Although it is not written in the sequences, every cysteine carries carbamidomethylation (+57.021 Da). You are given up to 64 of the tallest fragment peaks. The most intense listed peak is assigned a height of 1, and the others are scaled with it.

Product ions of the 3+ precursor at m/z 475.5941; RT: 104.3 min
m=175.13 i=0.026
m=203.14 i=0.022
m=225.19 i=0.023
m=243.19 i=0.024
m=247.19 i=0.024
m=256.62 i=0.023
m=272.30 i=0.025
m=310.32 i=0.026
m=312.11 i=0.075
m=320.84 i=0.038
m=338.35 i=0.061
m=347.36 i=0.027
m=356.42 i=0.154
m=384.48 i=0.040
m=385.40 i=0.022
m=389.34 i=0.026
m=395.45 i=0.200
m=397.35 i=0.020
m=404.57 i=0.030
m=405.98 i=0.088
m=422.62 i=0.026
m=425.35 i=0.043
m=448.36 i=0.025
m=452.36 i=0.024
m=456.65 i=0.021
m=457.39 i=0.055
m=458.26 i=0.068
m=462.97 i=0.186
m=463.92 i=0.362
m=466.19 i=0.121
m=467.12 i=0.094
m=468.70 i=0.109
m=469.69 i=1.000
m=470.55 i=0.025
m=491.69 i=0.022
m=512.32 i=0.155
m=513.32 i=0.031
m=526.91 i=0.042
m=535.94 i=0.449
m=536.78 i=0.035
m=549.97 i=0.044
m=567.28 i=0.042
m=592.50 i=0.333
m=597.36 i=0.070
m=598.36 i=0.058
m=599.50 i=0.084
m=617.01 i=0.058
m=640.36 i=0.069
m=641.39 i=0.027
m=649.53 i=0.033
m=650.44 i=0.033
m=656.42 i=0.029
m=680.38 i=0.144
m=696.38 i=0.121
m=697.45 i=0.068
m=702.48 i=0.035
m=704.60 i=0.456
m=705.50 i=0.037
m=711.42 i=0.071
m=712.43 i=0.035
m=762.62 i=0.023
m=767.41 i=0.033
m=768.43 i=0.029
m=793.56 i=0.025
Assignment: QLLEMVAQSLHR
Probability: 0.99
Modified residues: none | Chemical formula: C61H105N19O18S | Intensity explained: 51% | Backbone bonds with an ion: 8 of 11 | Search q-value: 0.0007 | Measured neutral mass: 1423.760 Da | Stretches of unproven order: Q1-L2, E4-M5, A7-Q8
Ions assigned:
m=175.13 i=0.026 (y1)
m=203.14 i=0.022 (?)
m=225.19 i=0.023 (?)
m=243.19 i=0.024 (?)
m=247.19 i=0.024 (?)
m=256.62 i=0.023 (?)
m=272.30 i=0.025 (?)
m=310.32 i=0.026 (?)
m=312.11 i=0.075 (y2)
m=320.84 i=0.038 (?)
m=338.35 i=0.061 (?)
m=347.36 i=0.027 (?)
m=356.42 i=0.154 (y6²⁺)
m=384.48 i=0.040 (?)
m=385.40 i=0.022 (?)
m=389.34 i=0.026 (?)
m=395.45 i=0.200 (y10³⁺)
m=397.35 i=0.020 (?)
m=404.57 i=0.030 (?)
m=405.98 i=0.088 (y7²⁺)
m=422.62 i=0.026 (?)
m=425.35 i=0.043 (y3)
m=448.36 i=0.025 (?)
m=452.36 i=0.024 (?)
m=456.65 i=0.021 (?)
m=457.39 i=0.055 (?)
m=458.26 i=0.068 (?)
m=462.97 i=0.186 (?)
m=463.92 i=0.362 (?)
m=466.19 i=0.121 (b4-H2O)
m=467.12 i=0.094 (?)
m=468.70 i=0.109 (?)
m=469.69 i=1.000 (precursor-H2O³⁺)
m=470.55 i=0.025 (?)
m=491.69 i=0.022 (?)
m=512.32 i=0.155 (y4)
m=513.32 i=0.031 (y4+i)
m=526.91 i=0.042 (?)
m=535.94 i=0.449 (y9²⁺)
m=536.78 i=0.035 (?)
m=549.97 i=0.044 (?)
m=567.28 i=0.042 (?)
m=592.50 i=0.333 (y10²⁺)
m=597.36 i=0.070 (?)
m=598.36 i=0.058 (?)
m=599.50 i=0.084 (?)
m=617.01 i=0.058 (?)
m=640.36 i=0.069 (?)
m=641.39 i=0.027 (?)
m=649.53 i=0.033 (?)
m=650.44 i=0.033 (?)
m=656.42 i=0.029 (?)
m=680.38 i=0.144 (?)
m=696.38 i=0.121 (b6-H2O)
m=697.45 i=0.068 (b6-H2O+i)
m=702.48 i=0.035 (?)
m=704.60 i=0.456 (?)
m=705.50 i=0.037 (?)
m=711.42 i=0.071 (y6)
m=712.43 i=0.035 (y6+i)
m=762.62 i=0.023 (?)
m=767.41 i=0.033 (?)
m=768.43 i=0.029 (?)
m=793.56 i=0.025 (?)

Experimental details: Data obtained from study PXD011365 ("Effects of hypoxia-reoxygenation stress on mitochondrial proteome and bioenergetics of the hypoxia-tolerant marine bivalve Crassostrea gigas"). organism=Magallana gigas. Recorded for this sample: material: gill mitochondria; extract: phosphoprotein-enriched mitochondrial proteins. Protease used: trypsin. Acquired with CID fragmentation. Expect fragment mass errors of up to 0.5 m/z.